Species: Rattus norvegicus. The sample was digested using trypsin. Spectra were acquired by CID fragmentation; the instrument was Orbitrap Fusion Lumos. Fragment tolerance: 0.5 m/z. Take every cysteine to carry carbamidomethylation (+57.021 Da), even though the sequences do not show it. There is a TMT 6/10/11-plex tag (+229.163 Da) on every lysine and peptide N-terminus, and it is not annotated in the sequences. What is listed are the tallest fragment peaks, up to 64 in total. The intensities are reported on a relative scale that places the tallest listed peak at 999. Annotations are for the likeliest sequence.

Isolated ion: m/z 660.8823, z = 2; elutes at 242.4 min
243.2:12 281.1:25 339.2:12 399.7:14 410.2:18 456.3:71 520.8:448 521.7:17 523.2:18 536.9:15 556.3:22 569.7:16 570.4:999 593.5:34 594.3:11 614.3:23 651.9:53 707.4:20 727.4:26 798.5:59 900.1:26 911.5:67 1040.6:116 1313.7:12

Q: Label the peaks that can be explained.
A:
y2 +VY	281.1
y3 +E	410.2
y4 +L	523.2
b4	614.3
b5 +L	727.4
b6 +A	798.5
b7 +L	911.5
b8 +E	1040.6
prec-H2O++	651.9

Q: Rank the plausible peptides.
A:
1. DVGILALEVY: confident

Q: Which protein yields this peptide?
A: Hydroxymethylglutaryl-CoA synthase, mitochondrial (Hmgcs2, P22791), residues 53 to 62.

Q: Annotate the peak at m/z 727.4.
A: Peak at m/z 727.4, assigned b5: the first 5 residues (DVGIL), charge 1+.